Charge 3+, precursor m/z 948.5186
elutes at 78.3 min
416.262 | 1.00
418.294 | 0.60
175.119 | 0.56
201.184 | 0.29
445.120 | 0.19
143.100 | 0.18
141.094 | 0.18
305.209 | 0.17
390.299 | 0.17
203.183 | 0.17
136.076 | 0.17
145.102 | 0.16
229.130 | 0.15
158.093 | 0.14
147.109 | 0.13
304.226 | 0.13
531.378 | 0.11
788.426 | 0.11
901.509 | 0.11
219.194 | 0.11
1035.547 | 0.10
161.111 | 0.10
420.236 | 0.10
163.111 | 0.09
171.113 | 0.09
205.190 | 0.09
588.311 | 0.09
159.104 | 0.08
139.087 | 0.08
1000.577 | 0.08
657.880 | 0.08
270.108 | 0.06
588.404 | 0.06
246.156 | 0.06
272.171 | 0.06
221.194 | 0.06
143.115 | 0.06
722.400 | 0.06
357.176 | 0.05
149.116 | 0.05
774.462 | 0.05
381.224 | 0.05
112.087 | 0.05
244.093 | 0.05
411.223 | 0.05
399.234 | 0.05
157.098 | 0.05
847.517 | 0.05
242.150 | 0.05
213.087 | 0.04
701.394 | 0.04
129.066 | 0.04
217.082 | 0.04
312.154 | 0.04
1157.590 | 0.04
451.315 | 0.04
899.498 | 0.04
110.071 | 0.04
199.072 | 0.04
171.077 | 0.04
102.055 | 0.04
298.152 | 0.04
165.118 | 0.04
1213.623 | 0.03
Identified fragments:
y1 +R: 175.12
y2 +A: 246.16
y4 +GI: 416.26
y6 +GD: 588.31
y7 +I: 701.39
y8 +S: 788.43
y9 +L: 901.51
y10 +V: 1000.58
y13^2 +TGR: 657.88
y14^2 +E: 722.40
y20^2: 1035.55
y24^2: 1213.62
b1 +[iTRAQ8plex]-I: 418.29
b2 +L: 531.38
b3 +G: 588.40
b5 +AD: 774.46
y1-17: 158.09
y2-17: 229.13
y4-17: 399.23
a1: 390.30
internal GA: 129.07
internal LG-28: 143.12
internal LG: 171.11
internal DT-18: 199.07
internal DT: 217.08
internal LGA: 242.15
internal GAD: 244.09
internal LGAD: 357.18
imm. E: 102.06
imm. R-17: 112.09
whole tag: 305.21
Proposed peptides:
  [iTRAQ8plex]-ILGADTSVD[Dehydrated]LEETGRVLSIGDGIAR (0.30)
  [iTRAQ8plex]-ILGADT[Dehydrated]SVDLEETGRVLSIGDGIAR (0.20)
  [iTRAQ8plex]-ILGADTS[Dehydrated]VDLEETGRVLSIGDGIAR (0.20)
  [iTRAQ8plex]-ILGADTSVDLE[Dehydrated]ETGRVLSIGDGIAR (0.15)
Observed mass: 2842.534 Da

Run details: This sample is of Rattus rattus origin. The sample: material: INS-1E insulinoma cells; strain: INS-1E. The proteins were cleaved with trypsin. MS/MS on LTQ Orbitrap Velos, fragmentation by HCD.